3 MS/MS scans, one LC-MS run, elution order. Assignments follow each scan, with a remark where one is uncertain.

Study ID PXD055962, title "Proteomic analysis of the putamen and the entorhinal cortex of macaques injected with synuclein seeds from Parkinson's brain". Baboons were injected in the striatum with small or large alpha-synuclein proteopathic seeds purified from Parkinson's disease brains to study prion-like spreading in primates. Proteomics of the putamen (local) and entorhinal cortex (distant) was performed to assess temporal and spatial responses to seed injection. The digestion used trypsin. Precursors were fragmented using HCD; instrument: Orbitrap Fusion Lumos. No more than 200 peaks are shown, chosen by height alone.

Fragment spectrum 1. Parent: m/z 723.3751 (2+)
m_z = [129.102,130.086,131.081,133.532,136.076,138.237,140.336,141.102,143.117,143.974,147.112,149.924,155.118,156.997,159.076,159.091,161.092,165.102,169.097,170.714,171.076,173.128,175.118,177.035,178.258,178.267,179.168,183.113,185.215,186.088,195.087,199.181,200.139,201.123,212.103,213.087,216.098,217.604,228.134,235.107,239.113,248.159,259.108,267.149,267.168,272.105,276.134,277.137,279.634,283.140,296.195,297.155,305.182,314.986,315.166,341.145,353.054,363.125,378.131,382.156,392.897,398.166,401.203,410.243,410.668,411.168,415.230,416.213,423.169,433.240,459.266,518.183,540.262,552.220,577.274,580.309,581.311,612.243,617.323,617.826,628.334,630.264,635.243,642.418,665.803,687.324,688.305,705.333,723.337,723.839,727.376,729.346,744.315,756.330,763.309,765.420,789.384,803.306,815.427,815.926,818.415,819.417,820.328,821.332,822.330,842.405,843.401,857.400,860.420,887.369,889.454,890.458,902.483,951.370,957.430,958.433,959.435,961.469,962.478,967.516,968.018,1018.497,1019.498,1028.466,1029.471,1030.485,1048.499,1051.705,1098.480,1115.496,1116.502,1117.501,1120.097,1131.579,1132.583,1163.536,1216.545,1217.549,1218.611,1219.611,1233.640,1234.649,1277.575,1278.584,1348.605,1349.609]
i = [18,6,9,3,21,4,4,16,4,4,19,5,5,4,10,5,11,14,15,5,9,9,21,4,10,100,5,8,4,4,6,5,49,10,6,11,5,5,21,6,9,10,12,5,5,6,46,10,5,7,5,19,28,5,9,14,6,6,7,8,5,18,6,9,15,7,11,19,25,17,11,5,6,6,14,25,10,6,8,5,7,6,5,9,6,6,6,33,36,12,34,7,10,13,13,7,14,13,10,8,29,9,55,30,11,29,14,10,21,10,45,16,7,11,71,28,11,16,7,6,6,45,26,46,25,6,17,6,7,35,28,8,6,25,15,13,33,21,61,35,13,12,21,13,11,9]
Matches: unassigned

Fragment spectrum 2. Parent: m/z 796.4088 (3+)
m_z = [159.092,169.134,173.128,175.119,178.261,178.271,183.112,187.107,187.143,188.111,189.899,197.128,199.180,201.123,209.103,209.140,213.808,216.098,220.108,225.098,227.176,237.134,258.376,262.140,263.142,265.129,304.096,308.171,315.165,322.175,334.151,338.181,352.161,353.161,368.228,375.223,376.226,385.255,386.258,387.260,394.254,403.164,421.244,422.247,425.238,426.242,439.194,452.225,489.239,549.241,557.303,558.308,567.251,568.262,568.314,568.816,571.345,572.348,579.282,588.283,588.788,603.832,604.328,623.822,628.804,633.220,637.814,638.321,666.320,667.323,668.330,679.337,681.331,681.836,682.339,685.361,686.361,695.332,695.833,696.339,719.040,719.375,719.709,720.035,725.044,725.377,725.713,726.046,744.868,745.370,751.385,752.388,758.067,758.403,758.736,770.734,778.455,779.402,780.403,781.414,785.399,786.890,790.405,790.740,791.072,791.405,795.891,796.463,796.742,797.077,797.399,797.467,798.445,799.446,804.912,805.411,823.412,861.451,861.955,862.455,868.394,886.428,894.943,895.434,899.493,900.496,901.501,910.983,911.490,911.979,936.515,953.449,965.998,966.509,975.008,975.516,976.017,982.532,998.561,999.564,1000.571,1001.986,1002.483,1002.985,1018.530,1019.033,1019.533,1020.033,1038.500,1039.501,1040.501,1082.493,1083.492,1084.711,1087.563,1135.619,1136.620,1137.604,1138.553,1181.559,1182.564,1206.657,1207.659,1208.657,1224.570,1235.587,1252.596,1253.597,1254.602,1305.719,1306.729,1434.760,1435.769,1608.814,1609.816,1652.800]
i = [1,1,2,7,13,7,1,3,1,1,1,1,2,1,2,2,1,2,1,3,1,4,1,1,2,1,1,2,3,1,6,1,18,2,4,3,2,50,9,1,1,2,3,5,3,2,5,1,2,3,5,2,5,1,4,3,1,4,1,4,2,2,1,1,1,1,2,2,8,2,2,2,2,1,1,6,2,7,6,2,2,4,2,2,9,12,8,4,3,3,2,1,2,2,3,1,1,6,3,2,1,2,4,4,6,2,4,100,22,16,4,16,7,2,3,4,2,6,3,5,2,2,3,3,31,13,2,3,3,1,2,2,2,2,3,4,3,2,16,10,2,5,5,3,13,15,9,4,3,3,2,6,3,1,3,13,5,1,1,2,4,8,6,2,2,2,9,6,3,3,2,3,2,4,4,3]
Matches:
1. DVHSQVIC[Propionamide]EVAHVTLQGDPLR (90%)
Interpreted peaks:
ion	m/z
internal-VT-CO	173.128
y1	175.119
internal-VT-H2O	183.112
a2	187.107
internal-VT	201.123
internal-AH	209.103
internal-VH-CO	209.140
internal-SQ	216.098
internal-HS	225.098
internal-VH	237.134
internal-C[Propionamide]E	304.096
internal-VAH	308.171
internal-SQV	315.165
b3-H2O	334.151
internal-HVT	338.181
b3	352.161
y3-NH3	368.228
y3	385.255
y3 isotope	386.258
y3 2nd isotope	387.260
internal-C[Propionamide]EV	403.164
b4	439.194
internal-VHSQ	452.225
b5-H2O	549.241
y5	557.303
y5 isotope	558.308
b5	567.251
y10 2+	568.314
y10 2+ isotope	568.816
y11 2+	603.832
y11 2+ isotope	604.328
a6	638.321
b6	666.320
b6 isotope	667.323
b6 2nd isotope	668.330
y6	685.361
y6 isotope	686.361
b12 2+	695.332
b12 2+ isotope	695.833
b12 2+ 2nd isotope	696.339
y19 3+	725.044
y19 3+ isotope	725.377
y19 3+ 2nd isotope	725.713
y19 3+ 3rd isotope	726.046
b13 2+	744.868
b13 2+ isotope	745.370
y20 3+	758.067
y20 3+ isotope	758.403
y20 3+ 2nd isotope	758.736
b7	779.402
b7 isotope	780.403
parent-H2O 3+	790.405
parent-H2O 3+ isotope	790.740
parent-H2O 3+ 2nd isotope	791.072
parent-H2O 3+ 3rd isotope	791.405
y7	798.445
y7 isotope	799.446
y14 2+	804.912
y14 2+ isotope	805.411
y15 2+	861.451
y15 2+ isotope	861.955
y15 2+ 2nd isotope	862.455
y8	899.493
y8 isotope	900.496
y8 2nd isotope	901.501
y16 2+	910.983
y16 2+ isotope	911.490
b8	953.449
y17 2+	975.008
y17 2+ isotope	975.516
y17 2+ 2nd isotope	976.017
y9	998.561
y9 isotope	999.564
y9 2nd isotope	1000.571
b18 2+	1001.986
b18 2+ isotope	1002.483
b18 2+ 2nd isotope	1002.985
y18 2+	1018.530
y18 2+ isotope	1019.033
y18 2+ 2nd isotope	1019.533
y18 2+ 3rd isotope	1020.033
b9	1082.493
b9 isotope	1083.492
y10	1135.619
y10 isotope	1136.620
b10	1181.559
y11	1206.657
y11 isotope	1207.659
y11 2nd isotope	1208.657
b11	1252.596
b11 isotope	1253.597
b11 2nd isotope	1254.602
y12	1305.719
y12 isotope	1306.729
y13	1434.760
y13 isotope	1435.769
y14	1608.814
y14 isotope	1609.816

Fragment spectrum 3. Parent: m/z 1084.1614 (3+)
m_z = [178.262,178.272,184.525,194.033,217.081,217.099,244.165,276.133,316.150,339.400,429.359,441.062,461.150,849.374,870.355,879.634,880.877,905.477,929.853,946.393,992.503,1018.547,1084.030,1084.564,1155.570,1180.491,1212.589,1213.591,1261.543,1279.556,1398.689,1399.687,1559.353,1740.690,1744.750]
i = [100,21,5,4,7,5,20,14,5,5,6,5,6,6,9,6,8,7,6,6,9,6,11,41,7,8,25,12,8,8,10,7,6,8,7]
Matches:
1. ESE[Methyl]TC[Carbamidomethyl]DHPPIVSEEDISVGYSTFQDGIPK (15%)
2. ESETC[Carbamidomethyl]D[Methyl]HPPIVSEEDISVGYSTFQDGIPK (15%)
3. E[Methyl]SETC[Carbamidomethyl]DHPPIVSEEDISVGYSTFQDGIPK (5%)
Interpreted peaks, taking the likeliest candidate:
ion	m/z
b2	217.081
y2	244.165
internal-VSE	316.150
internal-SEED	461.150
b15 2+	870.355
y8	905.477
y9	992.503
y10	1155.570
b10	1180.491
y11	1212.589
y11 isotope	1213.591
b11-H2O	1261.543
b11	1279.556
y13	1398.689
y13 isotope	1399.687